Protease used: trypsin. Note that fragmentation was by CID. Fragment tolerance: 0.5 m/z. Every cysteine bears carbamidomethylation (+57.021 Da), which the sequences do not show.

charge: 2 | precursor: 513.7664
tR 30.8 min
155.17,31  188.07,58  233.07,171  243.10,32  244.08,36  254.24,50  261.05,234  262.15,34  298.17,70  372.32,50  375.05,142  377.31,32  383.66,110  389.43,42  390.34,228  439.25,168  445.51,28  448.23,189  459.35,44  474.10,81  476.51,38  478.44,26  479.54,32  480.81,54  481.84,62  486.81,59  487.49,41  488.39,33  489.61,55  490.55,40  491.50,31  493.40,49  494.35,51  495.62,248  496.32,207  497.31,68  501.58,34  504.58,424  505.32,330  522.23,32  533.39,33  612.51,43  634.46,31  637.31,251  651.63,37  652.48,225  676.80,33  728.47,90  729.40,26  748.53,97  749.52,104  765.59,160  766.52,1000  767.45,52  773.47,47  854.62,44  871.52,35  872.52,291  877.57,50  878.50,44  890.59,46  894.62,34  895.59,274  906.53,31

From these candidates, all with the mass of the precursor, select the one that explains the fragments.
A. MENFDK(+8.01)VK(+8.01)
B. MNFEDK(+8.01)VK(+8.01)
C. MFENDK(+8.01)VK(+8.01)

Selected: A, MENFDK(+8.01)VK(+8.01). In terms of matched b and y ions, the counts are 15 for A, 11 for B and 12 for C.

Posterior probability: 99%
What each peak is: y1 = 155.17, a2 = 233.07, b2-H2O = 243.10, y2 = 254.24, b2 = 261.05, y3-H2O = 372.32, y6-H2O++ or b3 = 375.05, y6++ = 383.66, y3 = 390.34, y7++ = 448.23, p-H2O++ = 504.58, b4 = 522.23, y5-H2O = 634.46, b5 = 637.31, y5 = 652.48, y6-H2O = 748.53, y6-NH3 = 749.52, y6 = 766.52, y6 isotope = 767.45, b6 = 773.47, b7 = 872.52, y7-H2O = 877.57, y7 = 895.59